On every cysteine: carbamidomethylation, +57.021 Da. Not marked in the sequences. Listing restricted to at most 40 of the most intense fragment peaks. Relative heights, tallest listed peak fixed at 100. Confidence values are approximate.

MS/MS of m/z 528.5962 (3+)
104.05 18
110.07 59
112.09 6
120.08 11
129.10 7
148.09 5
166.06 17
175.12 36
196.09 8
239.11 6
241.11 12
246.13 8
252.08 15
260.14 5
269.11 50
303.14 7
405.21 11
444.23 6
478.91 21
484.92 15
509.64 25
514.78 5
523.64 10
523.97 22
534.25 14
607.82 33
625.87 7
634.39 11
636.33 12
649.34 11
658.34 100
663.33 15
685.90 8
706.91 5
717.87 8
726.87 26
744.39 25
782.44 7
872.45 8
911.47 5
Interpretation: MHTWRQPIETER, secure, 99%
PTMs: none; Elemental formula: C68H106N22O20S; Monoisotopic mass: 1582.7674 Da; Error: -0.4 ppm; Matched intensity: 66%; Bonds covered: 9 of 11; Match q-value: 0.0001; Protein: Titin (Ttn, A2ASS6); Taxon: Mus musculus; Neutral mass: 1582.767 Da; Order taken from the database: P7-I8, T10-E11
Ion assignments: y1 at 175.12; y3 at 405.21; y4 at 534.25; y6 at 744.39; y7 at 872.45; y8++ at 514.78; y9++ at 607.82; y10++ at 658.34; y11++ at 726.87; y11+++ at 484.92; b2 at 269.11; y10-H2O++ at 649.34; y11-H2O++ at 717.87; a2 at 241.11; int(HT) at 239.11; int(TWR) at 444.23; Imm-M at 104.05; Imm-H at 110.07; Imm-R-NH3 at 112.09

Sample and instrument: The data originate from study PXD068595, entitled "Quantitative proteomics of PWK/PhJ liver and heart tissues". Biological source: Mus musculus. Study of the PWK/PhJ mouse as a model of diet-induced steatohepatitis with cardiac dysfunction. Male and female mice housed at thermoneutral or room temperature were fed chow or Western diet, and liver and heart tissues were profiled by label-free proteomics. Experimental condition: strain: PWK/PhJ; material: heart. Digest: trypsin. The peptide ions were fragmented by HCD; the mass spectrometer was Orbitrap Exploris 480.